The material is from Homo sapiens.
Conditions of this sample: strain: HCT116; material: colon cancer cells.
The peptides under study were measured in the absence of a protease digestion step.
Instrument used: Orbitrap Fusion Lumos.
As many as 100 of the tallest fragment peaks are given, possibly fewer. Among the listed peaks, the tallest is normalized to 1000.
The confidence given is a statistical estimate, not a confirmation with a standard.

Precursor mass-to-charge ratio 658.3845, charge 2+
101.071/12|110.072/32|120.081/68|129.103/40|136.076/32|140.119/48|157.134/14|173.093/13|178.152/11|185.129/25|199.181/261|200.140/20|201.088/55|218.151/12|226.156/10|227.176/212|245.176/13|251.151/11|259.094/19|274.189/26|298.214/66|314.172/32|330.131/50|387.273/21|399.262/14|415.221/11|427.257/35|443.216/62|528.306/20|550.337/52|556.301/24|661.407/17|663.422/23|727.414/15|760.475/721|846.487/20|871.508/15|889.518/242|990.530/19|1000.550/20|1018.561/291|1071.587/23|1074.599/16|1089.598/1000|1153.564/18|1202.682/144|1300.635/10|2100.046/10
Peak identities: 274.19 (y2 +RV), 387.27 (y3 +I), 550.34 (y4 +Y), 663.42 (y5 +I), 760.48 (y6 +P), 889.52 (y7 +E), 1018.56 (y8 +E), 1089.60 (y9 +A), 1202.68 (y10 +L), 227.18 (b2 +IL), 298.21 (b3 +A), 427.26 (b4 +E), 556.30 (b5 +E), 871.51 (y7-H2O), 1000.55 (y8-H2O), 1071.59 (y9-H2O), 199.18 (a2), 399.26 (a4), 528.31 (a5), 157.13 (internal-LA-CO), 173.09 (internal-AE-CO), 185.13 (internal-LA), 201.09 (internal-AE), 259.09 (internal-EE), 314.17 (internal-LAE), 330.13 (internal-AEE), 443.22 (internal-LAEE), 136.08 (immonium Y)
Leading candidate: ILAEEPIYIRV (high, 99%)
Molecular formula: C62H102N14O17
Mass error: -0.2 ppm
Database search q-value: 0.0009
Species: Homo sapiens
Precursor neutral mass: 1314.754 Da